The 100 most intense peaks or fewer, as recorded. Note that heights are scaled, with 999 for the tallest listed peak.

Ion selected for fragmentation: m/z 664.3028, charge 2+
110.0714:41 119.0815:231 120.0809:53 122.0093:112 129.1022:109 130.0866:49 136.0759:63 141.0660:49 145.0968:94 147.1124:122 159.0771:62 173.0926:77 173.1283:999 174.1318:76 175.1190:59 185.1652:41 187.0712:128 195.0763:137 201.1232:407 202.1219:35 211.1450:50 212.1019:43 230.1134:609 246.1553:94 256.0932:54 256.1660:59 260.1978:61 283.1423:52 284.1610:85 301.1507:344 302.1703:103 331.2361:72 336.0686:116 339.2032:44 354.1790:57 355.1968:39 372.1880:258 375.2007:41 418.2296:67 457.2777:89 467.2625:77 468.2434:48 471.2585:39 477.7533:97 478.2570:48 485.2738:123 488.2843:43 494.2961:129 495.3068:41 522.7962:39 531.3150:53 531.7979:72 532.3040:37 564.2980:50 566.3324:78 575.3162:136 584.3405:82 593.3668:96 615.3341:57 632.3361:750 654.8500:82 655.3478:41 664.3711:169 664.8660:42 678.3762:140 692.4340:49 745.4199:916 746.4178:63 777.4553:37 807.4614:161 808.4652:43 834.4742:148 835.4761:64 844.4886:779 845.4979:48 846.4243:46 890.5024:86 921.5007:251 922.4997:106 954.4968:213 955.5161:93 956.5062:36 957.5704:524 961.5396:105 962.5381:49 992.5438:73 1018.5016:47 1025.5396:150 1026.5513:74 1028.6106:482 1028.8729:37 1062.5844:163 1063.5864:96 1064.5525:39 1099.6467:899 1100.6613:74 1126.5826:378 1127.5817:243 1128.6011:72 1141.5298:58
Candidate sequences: {"ADC(+45.99)ASGVFLAAEK": 0.90}
Mods: methylthio (MMTS) blocking on C3
Theoretical neutral mass: 1326.5948 Da
Error: -2.8 ppm
Bond coverage: 9 of 12
Taxon: Rattus norvegicus
What each peak is:
m/z 120.0809: immonium F
m/z 129.1022: y1-H2O
m/z 130.0866: y1-NH3
m/z 147.1124: y1
m/z 159.0771: a2
m/z 187.0712: b2
m/z 336.0686: b3
m/z 418.2296: y4
m/z 531.3150: y5
m/z 678.3762: y6
m/z 777.4553: y7
m/z 834.4742: y8
m/z 835.4761: y8 isotope
m/z 921.5007: y9
m/z 922.4997: y9 isotope
m/z 992.5438: y10
m/z 1141.5298: y11
Apparently also in the isolation window: TQAALVLGSLEAR/2 at m/z 664.88, with y1 175.1190, b2 230.1134, y2 246.1553, b3 301.1507, b4 372.1880, y3 375.2007, b5 485.2738, y4 488.2843, y5 575.3162, b6 584.3405, y6 632.3361, y7 745.4199, y8 844.4886, y9 957.5704, y10 1028.6106, y11 1099.6467

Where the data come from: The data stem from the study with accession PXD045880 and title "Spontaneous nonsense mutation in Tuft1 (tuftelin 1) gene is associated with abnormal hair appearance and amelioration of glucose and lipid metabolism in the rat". The sample under study is from Rattus norvegicus. The protease used was trypsin. Acquired on Orbitrap Exploris 480 with HCD.